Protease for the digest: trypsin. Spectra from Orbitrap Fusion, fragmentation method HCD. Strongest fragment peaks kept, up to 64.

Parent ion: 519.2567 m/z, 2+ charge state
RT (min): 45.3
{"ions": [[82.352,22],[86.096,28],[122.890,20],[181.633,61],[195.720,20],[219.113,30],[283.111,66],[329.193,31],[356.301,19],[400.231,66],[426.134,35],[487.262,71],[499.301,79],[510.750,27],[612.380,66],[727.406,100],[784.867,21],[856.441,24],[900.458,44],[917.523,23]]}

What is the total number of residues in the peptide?
The peptide is 9 residues long.

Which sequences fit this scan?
{"M[Oxidation]YDLVAGPR": "very strong"}

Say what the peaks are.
[(727.406, "y7"), (499.301, "y5"), (487.262, "p-CH4SO++"), (283.111, "a2"), (400.231, "y4"), (612.380, "y6"), (426.134, "b3"), (329.193, "y3"), (86.096, "immonium L/I"), (510.750, "p-NH3++")]

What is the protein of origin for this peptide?
Glycerol-3-phosphate dehydrogenase SDP6, mitochondrial (SDP6, Q9SS48), residues 183 to 191.

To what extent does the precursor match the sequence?
Theoretical m/z = 519.2579, thus error = -2.2 ppm.

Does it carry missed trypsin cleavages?
No site was missed.

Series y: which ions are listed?
y3, y4, y5, y6 and y7.